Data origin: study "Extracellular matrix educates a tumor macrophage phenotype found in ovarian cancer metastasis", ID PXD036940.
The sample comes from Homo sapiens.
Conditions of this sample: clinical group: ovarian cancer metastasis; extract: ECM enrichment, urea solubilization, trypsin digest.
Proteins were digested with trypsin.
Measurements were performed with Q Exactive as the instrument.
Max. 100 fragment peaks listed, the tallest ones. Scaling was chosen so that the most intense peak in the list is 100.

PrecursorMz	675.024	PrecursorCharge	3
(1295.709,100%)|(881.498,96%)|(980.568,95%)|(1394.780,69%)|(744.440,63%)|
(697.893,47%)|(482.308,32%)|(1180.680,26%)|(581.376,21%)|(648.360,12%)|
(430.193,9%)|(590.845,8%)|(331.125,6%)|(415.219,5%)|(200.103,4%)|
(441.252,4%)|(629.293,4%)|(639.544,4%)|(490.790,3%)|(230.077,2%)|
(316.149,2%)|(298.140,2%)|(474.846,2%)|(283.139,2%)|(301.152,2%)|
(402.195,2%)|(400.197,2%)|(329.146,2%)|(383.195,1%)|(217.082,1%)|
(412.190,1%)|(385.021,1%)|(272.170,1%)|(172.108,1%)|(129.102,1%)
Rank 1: (+43.01)-GVTDNVVDTVVHYVPLPR - 0.85; alternatively something unlisted - 0.15
Chemical formula: C90H143N25O28
Bond coverage: 11 of 17
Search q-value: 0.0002
From protein: Perilipin-1 (PLIN1, O60240)
Location: 389-406
Annotated peaks: 272.170 [y2] | 482.308 [y4] | 581.376 [y5] | 744.440 [y6] | 881.498 [y7] | 441.252 [y7++] | 980.568 [y8] | 490.790 [y8++] | 1180.680 [y10] | 590.845 [y10++] | 1295.709 [y11] | 648.360 [y11++] | 1394.780 [y12] | 697.893 [y12++] | 200.103 [b2] | 301.152 [b3] | 629.293 [b6] | 283.139 [b3-H2O] | 172.108 [a2] | 217.082 [int TD] | 230.077 [int DN] | 298.140 [int VTD-H2O] | 316.149 [int VTD] | 329.146 [int DNV] | 331.125 [int TDN] | 400.197 [int VHY] | 415.219 [int VVDT] | 430.193 [int VTDN]